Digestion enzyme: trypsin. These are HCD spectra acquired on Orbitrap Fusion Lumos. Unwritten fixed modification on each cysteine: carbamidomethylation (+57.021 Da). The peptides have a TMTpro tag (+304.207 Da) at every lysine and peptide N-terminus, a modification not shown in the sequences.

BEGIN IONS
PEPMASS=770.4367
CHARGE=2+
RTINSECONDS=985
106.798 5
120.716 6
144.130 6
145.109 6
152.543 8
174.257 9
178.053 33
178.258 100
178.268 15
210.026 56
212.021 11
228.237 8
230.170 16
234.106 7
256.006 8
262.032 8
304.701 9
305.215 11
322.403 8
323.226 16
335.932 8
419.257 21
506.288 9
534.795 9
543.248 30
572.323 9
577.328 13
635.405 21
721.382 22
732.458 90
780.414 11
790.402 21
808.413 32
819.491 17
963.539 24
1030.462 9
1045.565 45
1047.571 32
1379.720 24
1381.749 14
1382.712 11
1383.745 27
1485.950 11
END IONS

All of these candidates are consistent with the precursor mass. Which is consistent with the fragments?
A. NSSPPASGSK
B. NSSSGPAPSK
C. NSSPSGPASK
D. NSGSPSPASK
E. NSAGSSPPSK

Result: E, NSAGSSPPSK. Match counts for b and y ions: 2 for A, 3 for B, 2 for C, 2 for D and 9 for E.

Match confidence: 99%
Fragment matches:
* 732.458 = y4
* 808.413 = b6
* 963.539 = y7
* 721.382 = b5
* 790.402 = b6-H2O
* 635.405 = y3
* 419.257 = b1
* 819.491 = y5
* 577.328 = b3
* 305.215 = whole tag
* 780.414 = a6
* 506.288 = b2